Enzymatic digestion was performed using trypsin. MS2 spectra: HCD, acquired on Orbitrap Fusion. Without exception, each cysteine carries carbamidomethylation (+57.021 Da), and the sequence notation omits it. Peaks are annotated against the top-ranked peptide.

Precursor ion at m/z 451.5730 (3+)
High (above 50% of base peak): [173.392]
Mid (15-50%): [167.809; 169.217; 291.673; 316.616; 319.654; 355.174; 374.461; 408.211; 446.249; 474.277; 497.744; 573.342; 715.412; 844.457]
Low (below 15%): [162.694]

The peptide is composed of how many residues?
13 residues in total.

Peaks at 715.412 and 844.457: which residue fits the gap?
The difference is 129.045, which corresponds to glutamate (E), residue mass 129.043.

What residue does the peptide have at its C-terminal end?
Arginine (R)

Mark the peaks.
319.654: b6^2
355.174: b7^2
408.211: b4
497.744: b10^2
573.342: y5
715.412: y7
844.457: y8

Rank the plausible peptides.
RGGHTEAAVDLAR (confidence 0.99)

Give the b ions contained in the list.
b4, b6, b7 and b10.

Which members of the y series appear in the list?
y5, y7 and y8.